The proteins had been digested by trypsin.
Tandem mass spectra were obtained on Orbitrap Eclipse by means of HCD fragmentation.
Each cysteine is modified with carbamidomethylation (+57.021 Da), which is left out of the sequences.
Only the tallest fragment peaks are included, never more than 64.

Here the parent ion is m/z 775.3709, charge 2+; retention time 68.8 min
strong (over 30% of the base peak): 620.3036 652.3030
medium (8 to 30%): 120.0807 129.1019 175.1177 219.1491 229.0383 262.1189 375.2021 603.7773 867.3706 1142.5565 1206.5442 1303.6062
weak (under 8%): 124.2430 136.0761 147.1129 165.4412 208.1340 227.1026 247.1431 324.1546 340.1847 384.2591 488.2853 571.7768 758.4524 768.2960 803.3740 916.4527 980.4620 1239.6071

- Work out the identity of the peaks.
  147.11 -> y1 | 768.30 -> y6 | 867.37 -> y7 | 980.46 -> y8 | 1206.54 -> y10 | 603.78 -> y10 2+ | 1303.61 -> y11 | 652.30 -> y11 2+ | 247.14 -> b2 | 129.10 -> y1-H2O | 803.37 -> y7-CH4SO | 916.45 -> y8-CH4SO | 1142.56 -> y10-CH4SO | 571.78 -> y10-CH4SO 2+ | 1239.61 -> y11-CH4SO | 620.30 -> y11-CH4SO 2+ | 219.15 -> a2 | 227.10 -> PE internal | 324.15 -> PPE internal | 340.18 -> PEI internal | 120.08 -> imm F

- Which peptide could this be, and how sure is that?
  VFPPEIVEQM(+15.99)GCK (99%)

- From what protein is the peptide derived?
  Vesicle-fusing ATPase (NSF, P46459), residues 239 to 251.

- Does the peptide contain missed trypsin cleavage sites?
  No missed cleavages.

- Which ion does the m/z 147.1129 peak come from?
  The peak at m/z 147.1129 is the ion y1, which here means the last residue (K), charge 1+.

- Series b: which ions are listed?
  b2.